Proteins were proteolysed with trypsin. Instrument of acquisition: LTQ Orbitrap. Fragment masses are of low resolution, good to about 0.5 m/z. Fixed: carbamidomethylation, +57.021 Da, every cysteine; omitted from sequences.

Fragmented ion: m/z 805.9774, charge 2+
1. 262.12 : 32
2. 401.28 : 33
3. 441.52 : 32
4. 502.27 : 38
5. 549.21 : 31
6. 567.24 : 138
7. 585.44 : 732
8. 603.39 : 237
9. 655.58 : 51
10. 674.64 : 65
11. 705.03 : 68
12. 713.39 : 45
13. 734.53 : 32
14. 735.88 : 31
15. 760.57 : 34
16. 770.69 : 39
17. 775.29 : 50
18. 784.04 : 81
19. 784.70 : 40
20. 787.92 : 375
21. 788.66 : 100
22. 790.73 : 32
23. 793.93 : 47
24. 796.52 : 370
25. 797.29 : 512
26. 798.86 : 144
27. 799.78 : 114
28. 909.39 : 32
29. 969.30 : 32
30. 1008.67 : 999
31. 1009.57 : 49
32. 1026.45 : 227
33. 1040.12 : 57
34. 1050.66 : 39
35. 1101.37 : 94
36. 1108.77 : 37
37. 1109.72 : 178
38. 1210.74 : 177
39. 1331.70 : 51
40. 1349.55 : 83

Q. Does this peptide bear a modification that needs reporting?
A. No reportable modification.

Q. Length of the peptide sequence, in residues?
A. It contains 15 residues.

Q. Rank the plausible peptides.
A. TTVVTTPLNVPLISR (99%)

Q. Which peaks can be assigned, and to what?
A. y2 262.12, y5 585.44, y9 1008.67, y10 1109.72, y11 1210.74, y12^2 655.58, y13^2 705.03, b4 401.28, b5 502.27, b6 603.39, b10 1026.45, b13-18 1331.70, p-18^2 797.29

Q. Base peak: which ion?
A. At m/z 1008.67: y9, corresponding to the last 9 residues (PLNVPLISR), charge 1+.

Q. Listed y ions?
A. y2, y5, y9, y10, y11, y12 and y13.

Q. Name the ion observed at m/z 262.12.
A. m/z 262.12: y2, the last 2 residues (SR), charge 1+.

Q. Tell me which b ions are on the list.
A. b4, b5, b6 and b10.